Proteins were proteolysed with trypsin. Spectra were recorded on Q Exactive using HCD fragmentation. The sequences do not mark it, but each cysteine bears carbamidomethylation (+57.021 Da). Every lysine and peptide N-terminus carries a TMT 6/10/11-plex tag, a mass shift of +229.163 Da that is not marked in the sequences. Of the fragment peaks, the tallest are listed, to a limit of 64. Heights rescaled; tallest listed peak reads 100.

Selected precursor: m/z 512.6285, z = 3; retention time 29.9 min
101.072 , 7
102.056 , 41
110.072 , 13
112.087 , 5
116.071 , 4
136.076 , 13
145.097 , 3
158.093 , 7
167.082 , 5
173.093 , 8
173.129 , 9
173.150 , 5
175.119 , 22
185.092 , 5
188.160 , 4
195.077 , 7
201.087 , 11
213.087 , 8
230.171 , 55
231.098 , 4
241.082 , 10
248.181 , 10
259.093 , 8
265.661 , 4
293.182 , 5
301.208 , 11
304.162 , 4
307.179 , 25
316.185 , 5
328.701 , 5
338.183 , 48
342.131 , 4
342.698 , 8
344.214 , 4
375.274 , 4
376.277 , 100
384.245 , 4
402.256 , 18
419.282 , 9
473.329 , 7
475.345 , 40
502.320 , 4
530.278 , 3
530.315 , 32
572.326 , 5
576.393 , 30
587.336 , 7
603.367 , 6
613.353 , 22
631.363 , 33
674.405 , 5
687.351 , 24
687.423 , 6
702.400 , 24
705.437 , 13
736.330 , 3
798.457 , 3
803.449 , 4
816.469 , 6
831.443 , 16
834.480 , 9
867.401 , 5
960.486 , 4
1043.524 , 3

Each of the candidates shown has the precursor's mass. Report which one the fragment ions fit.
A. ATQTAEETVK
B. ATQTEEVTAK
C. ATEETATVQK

(A)

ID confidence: firm
Identified fragments:
y1 376.277
y2 475.345
y3 576.393
y4 705.437
y5 834.480
b1 301.208
b2 402.256
b3 530.315
b4 631.363
b5 702.400
b6 831.443
b7 960.486
y4-H2O 687.423
y4-H2O++ 344.214
y5-H2O 816.469
b2-H2O 384.245
b4-H2O 613.353
b8-H2O 1043.524
a3 502.320
a4 603.367
a5 674.405
a6 803.449
int TA-CO 145.097
int TA 173.093
int AE 201.087
int ET-H2O 213.087
int ET 231.098
int EE-H2O 241.082
int EE 259.093
Q immonium 101.072
E immonium 102.056
cleaved tag 230.171